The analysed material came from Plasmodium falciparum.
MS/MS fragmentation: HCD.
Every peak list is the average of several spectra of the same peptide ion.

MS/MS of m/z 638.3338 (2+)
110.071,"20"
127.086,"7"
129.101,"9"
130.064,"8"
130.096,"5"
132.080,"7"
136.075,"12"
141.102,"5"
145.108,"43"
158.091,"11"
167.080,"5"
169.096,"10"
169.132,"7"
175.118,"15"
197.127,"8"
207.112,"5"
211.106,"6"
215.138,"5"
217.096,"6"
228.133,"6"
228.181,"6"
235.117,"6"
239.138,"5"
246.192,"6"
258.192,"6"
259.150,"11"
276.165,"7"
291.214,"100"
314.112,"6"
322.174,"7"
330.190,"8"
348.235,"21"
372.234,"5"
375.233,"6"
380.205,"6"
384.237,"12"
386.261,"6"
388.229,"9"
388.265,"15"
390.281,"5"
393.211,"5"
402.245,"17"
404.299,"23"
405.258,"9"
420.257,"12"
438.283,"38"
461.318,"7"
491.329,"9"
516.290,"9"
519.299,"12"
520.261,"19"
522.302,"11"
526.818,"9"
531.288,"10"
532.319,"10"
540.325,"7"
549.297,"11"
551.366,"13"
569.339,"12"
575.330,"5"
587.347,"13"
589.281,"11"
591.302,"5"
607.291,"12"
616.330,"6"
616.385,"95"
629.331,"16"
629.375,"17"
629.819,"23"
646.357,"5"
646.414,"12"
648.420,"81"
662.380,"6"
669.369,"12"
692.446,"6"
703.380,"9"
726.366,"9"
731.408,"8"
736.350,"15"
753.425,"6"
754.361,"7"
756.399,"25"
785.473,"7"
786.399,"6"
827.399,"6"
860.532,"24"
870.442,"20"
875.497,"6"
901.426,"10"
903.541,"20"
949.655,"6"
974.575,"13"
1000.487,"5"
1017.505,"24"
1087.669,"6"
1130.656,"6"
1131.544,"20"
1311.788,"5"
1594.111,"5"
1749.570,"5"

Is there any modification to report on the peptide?
Yes, record an iTRAQ 4-plex tag on the N-terminus.

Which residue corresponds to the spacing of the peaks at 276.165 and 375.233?
A residue mass of 99.068, that of valine (V), matches the observed gap of 99.068.

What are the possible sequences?
(+144.10)-NFNSFFVTR
Confidence in the match: secure, 99%

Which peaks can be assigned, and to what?
145.108 (intact tag), 158.091 (y1-NH3), 175.118 (y1), 259.150 (b1), 276.165 (y2), 375.233 (y3), 520.261 (b3), 522.302 (y4), 589.281 (b4-H2O), 607.291 (b4), 629.819 (parent-NH3 2+), 669.369 (y5), 726.366 (a5), 736.350 (b5-H2O), 754.361 (b5), 756.399 (y6), 870.442 (y7), 901.426 (b6), 1000.487 (b7), 1017.505 (y8)

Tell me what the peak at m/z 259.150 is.
The peak at m/z 259.150 is the ion b1, which here means the first residue (N), charge 1+.

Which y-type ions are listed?
y1, y2, y3, y4, y5, y6, y7 and y8.

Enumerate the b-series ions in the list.
b1, b3, b4, b5, b6 and b7.